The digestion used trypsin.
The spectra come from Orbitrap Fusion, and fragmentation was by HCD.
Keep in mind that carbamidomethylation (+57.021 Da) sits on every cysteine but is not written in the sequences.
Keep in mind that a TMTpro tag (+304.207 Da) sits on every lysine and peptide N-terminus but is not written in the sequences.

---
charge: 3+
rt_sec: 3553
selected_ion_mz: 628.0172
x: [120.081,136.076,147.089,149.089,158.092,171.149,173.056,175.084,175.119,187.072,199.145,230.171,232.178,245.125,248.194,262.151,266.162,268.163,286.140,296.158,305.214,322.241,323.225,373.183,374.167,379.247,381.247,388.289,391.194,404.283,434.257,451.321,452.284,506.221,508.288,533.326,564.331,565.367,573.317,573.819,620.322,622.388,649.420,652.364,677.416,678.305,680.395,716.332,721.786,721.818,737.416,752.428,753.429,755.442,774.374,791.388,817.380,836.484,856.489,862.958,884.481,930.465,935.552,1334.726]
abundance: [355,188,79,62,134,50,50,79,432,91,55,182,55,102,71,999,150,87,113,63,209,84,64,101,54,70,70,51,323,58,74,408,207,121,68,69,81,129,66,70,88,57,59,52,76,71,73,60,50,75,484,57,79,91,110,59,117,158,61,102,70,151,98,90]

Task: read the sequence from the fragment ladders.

Taking the precursor at m/z 628.0172 with its charge of 3+, we get a neutral mass of 1881.030 Da.

The y-ion series, read from the C-terminus, with a start of 19.018 (water plus a proton):
y1 175.119: +156.101 = R
y2 262.151: +87.032 = S
y3 391.194: +129.043 = E
y4 506.221: +115.027 = D
Between the last y ion and the whole peptide (MH+): 1375.82 = an unassigned stretch

With a proton (1.007) as the starting point, the b ladder from the N-terminus reads:
b1 452.284: +451.277 = F with the terminal +304.21
b2 565.367: +113.083 = L/I
b3 622.388: +57.021 = G
b4 737.416: +115.028 = D
b5 836.484: +99.068 = V
b6 935.552: +99.068 = V

b 935.552 plus y 506.221 differs from the neutral mass plus two protons by 441.27 = an unassigned stretch

Combined: FLGDVV[gap 441.27]DESR. These steps give only the mass of each gap. Any L could be I.

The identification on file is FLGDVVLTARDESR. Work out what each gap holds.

LTAR weighs 441.270, for the gap of 441.27.
Peptide mass: 1881.028 Da (calculated).

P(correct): 99%
Interpreted peaks: 175.12 y(1) +R; 262.15 y(2) +S; 391.19 y(3) +E; 506.22 y(4) +D; 573.32 y(10)++; 452.28 b(1) +F; 565.37 b(2) +L; 622.39 b(3) +G; 737.42 b(4) +D; 836.48 b(5) +V; 935.55 b(6) +V; 158.09 y(1)-NH3; 245.13 y(2)-NH3; 373.18 y(3)-H2O; 374.17 y(3)-NH3; 716.33 y(6)-NH3; 817.38 y(7)-NH3; 930.47 y(8)-NH3; 171.15 int(VV-CO); 173.06 int(GD); 199.15 int(VV); 286.14 int(LGD); 120.08 immonium F; 305.21 whole tag; 573.82 y(10)++ 13C